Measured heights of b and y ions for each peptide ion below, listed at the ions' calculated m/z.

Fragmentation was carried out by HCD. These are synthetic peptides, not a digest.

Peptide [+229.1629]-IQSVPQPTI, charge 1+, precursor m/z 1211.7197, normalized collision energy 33
233.150 3 y(2)
330.202 34 y(3)
343.254 17 b(1)
458.261 1 y(4)
471.313 25 b(2)
555.314 12 y(5)
558.345 87 b(3)
654.382 2 y(6)
657.413 100 b(4)
754.466 3 b(5)
882.525 20 b(6)
1080.625 2 b(8)

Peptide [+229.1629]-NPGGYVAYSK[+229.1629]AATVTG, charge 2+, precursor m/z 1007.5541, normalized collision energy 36
177.087 2 y(2)
344.213 100 b(1)
441.266 5 b(2)
498.287 7 b(3)
555.309 10 b(4)
718.372 19 b(5)
748.419 24 b(10)²⁺
783.938 24 b(11)²⁺
817.441 14 b(6)
819.456 27 b(12)²⁺
835.951 2 y(15)²⁺
869.980 33 b(13)²⁺
876.535 6 y(7)
888.478 14 b(7)
919.514 13 b(14)²⁺
963.567 13 y(8)
970.038 4 b(15)²⁺
1051.541 8 b(8)
1126.631 8 y(9)
1138.573 4 b(9)
1197.668 11 y(10)
1296.736 5 y(11)
1495.831 2 b(10)
1670.895 8 y(15)

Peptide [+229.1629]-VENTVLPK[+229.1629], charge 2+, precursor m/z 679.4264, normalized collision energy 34
329.239 24 b(1)
376.276 12 y(1)
458.281 19 b(2)
473.328 100 y(2)
572.324 11 b(3)
586.413 23 y(3)
673.372 24 b(4)
685.481 9 y(4)
772.440 34 b(5)
786.529 5 y(5)
885.524 36 b(6)
900.572 6 y(6)
1029.614 7 y(7)

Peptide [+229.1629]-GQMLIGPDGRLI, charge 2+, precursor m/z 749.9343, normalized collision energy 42
132.102 2 y(1)
245.186 11 y(2)
287.192 23 b(1)
401.287 5 y(3)
415.250 55 b(2)
458.309 100 y(4)
546.291 75 b(3)
573.336 2 y(5)
627.845 8 b(10)²⁺
659.375 74 b(4)
670.388 8 y(6)
727.410 18 y(7)
772.459 28 b(5)
829.480 16 b(6)
840.494 10 y(8)
953.578 5 y(9)
1041.560 7 b(8)
1084.618 4 y(10)
1098.582 3 b(9)
1212.677 3 y(11)

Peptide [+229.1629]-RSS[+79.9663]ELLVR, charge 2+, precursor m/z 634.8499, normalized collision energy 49
175.119 100 y(1)
274.187 11 y(2)
385.176 1 b(4)²⁺
386.271 13 b(1)
387.271 9 y(3)
473.303 2 b(2)
500.355 15 y(4)
629.398 4 y(5)

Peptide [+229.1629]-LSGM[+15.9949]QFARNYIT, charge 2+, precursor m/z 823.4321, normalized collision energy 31
233.150 7 y(2)
343.254 73 b(1)
430.286 21 b(2)
487.308 9 b(3)
568.808 17 b(8)²⁺
625.829 14 b(9)²⁺
634.343 7 b(4)
666.357 6 y(5)
707.361 69 b(10)²⁺
737.394 9 y(6)
762.402 13 b(5)
763.903 100 b(11)²⁺
884.462 7 y(7)
909.470 9 b(6)
980.507 6 b(7)
1012.521 10 y(8)
1216.578 6 y(10)
1303.610 13 y(11)

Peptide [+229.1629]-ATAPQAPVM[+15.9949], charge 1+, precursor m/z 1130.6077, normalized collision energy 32
166.053 9 y(1)
265.122 3 y(2)
301.207 17 b(1)
362.174 41 y(3)
402.255 39 b(2)
433.212 16 y(4)
473.292 100 b(3)
570.345 8 b(4)
658.323 13 y(6)
698.403 58 b(5)
769.441 61 b(6)
866.493 2 b(7)
965.562 3 b(8)